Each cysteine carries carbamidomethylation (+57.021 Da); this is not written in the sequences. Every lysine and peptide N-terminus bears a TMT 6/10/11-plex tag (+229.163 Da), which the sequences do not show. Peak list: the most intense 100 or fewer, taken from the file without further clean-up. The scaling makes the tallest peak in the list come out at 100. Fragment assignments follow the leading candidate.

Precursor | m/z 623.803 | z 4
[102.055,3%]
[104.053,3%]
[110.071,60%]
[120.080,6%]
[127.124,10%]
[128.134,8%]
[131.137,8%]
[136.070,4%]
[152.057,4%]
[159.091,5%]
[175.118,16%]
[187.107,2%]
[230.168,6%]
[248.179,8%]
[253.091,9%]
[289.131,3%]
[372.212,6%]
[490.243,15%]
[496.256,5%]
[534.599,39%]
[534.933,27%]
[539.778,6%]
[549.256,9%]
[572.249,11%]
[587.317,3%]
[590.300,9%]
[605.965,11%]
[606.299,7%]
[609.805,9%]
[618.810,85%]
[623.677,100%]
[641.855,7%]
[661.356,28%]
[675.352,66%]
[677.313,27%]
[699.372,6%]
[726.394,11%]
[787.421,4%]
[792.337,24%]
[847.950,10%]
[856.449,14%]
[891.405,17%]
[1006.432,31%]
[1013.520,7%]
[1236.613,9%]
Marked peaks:
175.118	y1+ +R
549.256	y4+ +GWM
677.313	y5+ +Q
792.337	y6+ +D
891.405	y7+ +V
1006.432	y8+ +D
572.249	y9++ +H
490.243	b6++
539.778	b7++ +V
590.300	b8++ +T
1236.613	b9+ +G
618.810	b9++
675.352	b10++ +L
496.256	b11+++ +H
534.599	b12+++ +D
605.965	b14+++ +VD
289.131	y2-NH3+
609.805	b9-H2O++
253.091	int. HD
102.055	E immonium
104.053	M immonium
110.071	H immonium
120.080	F immonium
159.091	W immonium
230.168	intact tag
127.124	reporter
128.134	reporter
131.137	reporter
534.933	b12+++ M+1
606.299	b14+++ M+1
Candidate peptides: {"GREMFEVTGLHDVDQGWMR": "99%"}
Elemental formula: C105[13C]4H167N30[15N]O32S2
Bonds covered: 11 of 18
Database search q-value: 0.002
Protein match: Chitinase domain-containing protein 1 (CHID1, Q9BWS9)
Protein positions: 117-135
Organism: Homo sapiens
Neutral mass: 2491.183 Da

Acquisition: The sample originates from Homo sapiens. The study compares two structurally related multi-kinase inhibitors, foretinib and cabozantinib, in lung cancer cells to explain their different anticancer activity. This dataset holds IMAC phosphoproteomics of H1155 cells treated with either drug or DMSO in duplicate, with all six samples combined in one TMT 6-plex pool and split into fractions. Recorded for this sample: strain: NCI-H1155; material: cells; health: lung cancer cell line; dose: 1 µM; time: 3 h; extract: IMAC phosphopeptide enrichment; tmt channels: DMSO vehicle, foretinib, cabozantinib (duplicates each). Enzyme used for proteolysis: trypsin. Instrument | Q Exactive.